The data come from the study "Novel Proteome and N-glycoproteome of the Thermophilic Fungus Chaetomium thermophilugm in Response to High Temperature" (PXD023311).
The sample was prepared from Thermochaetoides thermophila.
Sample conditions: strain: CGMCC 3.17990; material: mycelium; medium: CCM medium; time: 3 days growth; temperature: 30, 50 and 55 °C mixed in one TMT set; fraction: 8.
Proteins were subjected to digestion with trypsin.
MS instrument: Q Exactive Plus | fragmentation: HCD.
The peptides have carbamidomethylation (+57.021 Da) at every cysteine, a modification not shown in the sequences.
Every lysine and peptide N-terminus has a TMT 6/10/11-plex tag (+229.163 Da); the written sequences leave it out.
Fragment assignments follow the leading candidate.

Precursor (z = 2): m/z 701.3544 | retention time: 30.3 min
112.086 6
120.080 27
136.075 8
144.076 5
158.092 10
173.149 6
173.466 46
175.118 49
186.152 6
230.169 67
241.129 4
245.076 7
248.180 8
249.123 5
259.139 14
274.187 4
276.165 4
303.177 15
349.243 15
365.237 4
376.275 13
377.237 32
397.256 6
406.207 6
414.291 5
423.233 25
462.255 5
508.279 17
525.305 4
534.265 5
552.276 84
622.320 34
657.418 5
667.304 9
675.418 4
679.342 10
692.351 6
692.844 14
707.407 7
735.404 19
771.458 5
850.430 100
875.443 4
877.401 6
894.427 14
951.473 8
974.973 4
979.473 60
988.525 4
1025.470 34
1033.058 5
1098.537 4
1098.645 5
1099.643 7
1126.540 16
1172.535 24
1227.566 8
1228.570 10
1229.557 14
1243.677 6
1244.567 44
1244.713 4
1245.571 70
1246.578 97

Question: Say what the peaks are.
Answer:
- 175.118: y1
- 276.165: y2
- 423.233: y3
- 552.276: y4
- 667.304: y5
- 894.427: y7
- 1025.470: y8
- 377.237: b1
- 508.279: b2
- 622.320: b3
- 735.404: b4
- 850.430: b5
- 979.473: b6
- 1126.540: b7
- 158.092: y1-NH3
- 259.139: y2-NH3
- 406.207: y3-NH3
- 534.265: y4-H2O
- 877.401: y7-NH3
- 349.243: a1
- 707.407: a4
- 951.473: a6
- 692.351: precursor-H2O²⁺
- 692.844: precursor-NH3²⁺
- 245.076: int. DE
- 249.123: int. FT
- 112.086: R-NH3 immonium
- 120.080: F immonium
- 230.169: tag ion

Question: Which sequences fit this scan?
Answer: FMNLDEFTR
Match confidence: 0.99
Next best: none found